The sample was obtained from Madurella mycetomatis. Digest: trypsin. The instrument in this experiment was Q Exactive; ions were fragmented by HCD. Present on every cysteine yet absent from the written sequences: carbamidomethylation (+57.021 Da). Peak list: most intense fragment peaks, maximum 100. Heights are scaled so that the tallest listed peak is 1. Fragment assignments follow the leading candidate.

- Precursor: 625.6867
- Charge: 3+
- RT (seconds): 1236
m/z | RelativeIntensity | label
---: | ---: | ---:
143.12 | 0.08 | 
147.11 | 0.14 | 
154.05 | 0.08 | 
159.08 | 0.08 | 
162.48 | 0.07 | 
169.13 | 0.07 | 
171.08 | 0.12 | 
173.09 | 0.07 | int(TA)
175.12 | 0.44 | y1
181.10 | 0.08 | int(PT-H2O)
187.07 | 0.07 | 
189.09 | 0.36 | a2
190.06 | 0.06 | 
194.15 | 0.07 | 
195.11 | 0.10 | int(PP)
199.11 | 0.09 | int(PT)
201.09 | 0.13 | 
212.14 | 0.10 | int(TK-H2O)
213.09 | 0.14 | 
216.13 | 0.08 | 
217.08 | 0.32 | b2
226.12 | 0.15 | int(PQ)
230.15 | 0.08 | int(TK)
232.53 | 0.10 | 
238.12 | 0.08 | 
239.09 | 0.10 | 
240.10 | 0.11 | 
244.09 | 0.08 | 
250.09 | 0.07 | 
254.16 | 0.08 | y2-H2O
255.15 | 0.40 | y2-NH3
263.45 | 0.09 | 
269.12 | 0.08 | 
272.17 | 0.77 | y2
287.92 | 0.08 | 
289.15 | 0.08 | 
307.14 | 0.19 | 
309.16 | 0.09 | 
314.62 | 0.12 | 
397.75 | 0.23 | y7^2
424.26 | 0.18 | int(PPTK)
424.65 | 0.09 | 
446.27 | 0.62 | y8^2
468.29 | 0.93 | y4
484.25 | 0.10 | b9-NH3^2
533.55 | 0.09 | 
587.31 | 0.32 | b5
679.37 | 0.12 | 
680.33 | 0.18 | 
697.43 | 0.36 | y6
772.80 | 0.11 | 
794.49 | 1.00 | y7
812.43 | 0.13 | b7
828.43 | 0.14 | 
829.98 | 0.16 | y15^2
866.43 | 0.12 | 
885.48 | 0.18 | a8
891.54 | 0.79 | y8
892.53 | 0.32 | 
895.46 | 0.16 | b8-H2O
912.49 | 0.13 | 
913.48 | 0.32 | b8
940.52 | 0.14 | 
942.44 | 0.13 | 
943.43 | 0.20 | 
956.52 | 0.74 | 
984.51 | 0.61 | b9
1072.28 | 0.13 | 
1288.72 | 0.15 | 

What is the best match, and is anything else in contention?
SETLRPQTAPPTKPVPR
Conf.: 0.99
Close rivals: nothing close

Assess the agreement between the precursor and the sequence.
Calc. m/z 625.6864, error +0.5 ppm.

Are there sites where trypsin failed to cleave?
Count: 0.

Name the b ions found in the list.
b2, b5, b7, b8 and b9.

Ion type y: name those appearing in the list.
y1, y2, y4, y6, y7, y8 and y15.